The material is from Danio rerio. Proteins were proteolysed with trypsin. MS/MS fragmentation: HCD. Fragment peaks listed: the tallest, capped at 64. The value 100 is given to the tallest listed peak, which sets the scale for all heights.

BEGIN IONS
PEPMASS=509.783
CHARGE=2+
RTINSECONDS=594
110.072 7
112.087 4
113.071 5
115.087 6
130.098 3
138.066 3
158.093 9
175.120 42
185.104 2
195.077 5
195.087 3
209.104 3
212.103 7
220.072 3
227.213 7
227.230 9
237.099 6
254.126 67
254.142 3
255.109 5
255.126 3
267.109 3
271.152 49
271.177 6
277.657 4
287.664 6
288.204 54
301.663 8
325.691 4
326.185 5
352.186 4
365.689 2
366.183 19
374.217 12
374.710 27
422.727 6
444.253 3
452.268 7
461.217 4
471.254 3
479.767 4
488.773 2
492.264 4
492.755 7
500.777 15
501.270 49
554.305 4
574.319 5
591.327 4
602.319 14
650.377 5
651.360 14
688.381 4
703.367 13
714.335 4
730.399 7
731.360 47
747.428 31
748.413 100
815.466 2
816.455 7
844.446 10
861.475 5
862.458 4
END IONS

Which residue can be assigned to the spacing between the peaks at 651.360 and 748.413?
The observed gap, 97.053, agrees with the residue mass of proline (P), 97.053.

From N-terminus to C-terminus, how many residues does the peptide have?
8 amino acid residues.

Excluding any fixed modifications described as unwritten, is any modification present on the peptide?
Yes, the peptide bears deamidation on Q6.

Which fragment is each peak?
175.120: y1, 288.204: y2, 554.305: y4, 277.657: y4++, 651.360: y5, 326.185: y5++, 748.413: y6, 374.710: y6++, 271.152: b2, 602.319: b5, 301.663: b5++, 731.360: b6, 366.183: b6++, 844.446: b7, 422.727: b7++, 158.093: y1-NH3, 271.177: y2-NH3, 254.126: b2-NH3, 714.335: b6-NH3, 574.319: a5, 703.367: a6, 816.455: a7, 500.777: precursor-H2O++, 501.270: precursor-NH3++, 267.109: int. HQ[Deamidated], 461.217: int. PPHQ[Deamidated], 110.072: imm(H), 112.087: imm(R-NH3)

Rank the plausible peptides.
NRPPHQ[Deamidated]IR 0.99

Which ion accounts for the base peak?
The signal at m/z 748.413 corresponds to y6, namely the last 6 residues (PPHQIR), charge 1+.

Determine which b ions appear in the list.
b2, b5, b6 and b7.

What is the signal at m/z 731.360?
What appears at m/z 731.360 is b6, namely the first 6 residues (NRPPHQ), charge 1+.

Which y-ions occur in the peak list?
y1, y2, y4, y5 and y6.